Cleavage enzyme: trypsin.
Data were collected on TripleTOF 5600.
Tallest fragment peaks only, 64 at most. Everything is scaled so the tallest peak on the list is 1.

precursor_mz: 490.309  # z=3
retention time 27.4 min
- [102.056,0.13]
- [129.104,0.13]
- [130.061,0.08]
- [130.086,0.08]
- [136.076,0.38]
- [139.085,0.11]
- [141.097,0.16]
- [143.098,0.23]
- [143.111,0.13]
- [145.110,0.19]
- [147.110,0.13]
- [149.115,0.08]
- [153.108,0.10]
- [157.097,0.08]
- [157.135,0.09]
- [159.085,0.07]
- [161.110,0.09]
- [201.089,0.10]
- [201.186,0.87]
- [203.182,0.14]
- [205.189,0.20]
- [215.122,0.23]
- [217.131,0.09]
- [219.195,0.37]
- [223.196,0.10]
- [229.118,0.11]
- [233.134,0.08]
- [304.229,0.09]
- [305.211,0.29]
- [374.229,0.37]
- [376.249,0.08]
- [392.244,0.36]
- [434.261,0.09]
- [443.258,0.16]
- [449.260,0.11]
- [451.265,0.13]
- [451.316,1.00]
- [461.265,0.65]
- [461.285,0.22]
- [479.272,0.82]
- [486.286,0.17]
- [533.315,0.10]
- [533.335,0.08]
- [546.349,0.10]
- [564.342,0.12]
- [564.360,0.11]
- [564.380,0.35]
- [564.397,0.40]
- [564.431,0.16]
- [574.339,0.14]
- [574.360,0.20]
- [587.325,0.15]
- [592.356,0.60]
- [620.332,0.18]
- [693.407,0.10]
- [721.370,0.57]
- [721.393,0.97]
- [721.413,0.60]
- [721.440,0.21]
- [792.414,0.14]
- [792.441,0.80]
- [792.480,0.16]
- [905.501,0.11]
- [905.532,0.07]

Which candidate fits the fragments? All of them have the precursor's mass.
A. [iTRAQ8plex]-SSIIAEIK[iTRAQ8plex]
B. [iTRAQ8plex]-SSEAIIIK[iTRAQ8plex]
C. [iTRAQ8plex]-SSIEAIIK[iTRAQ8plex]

C
Matched b and y ions by option: 6 for A, 6 for B and 8 for C.

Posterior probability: 99%
Peaks accounted for:
102.06 → imm E
305.21 → whole tag
392.24 → b(1)
451.27 → a(2)
451.32 → y(1)
461.27 → b(2)-H2O
479.27 → b(2)
564.36 → a(3)
564.40 → y(2)
574.36 → b(3)-H2O
592.36 → b(3)
693.41 → a(4)
721.41 → b(4)
792.44 → b(5)
905.53 → b(6)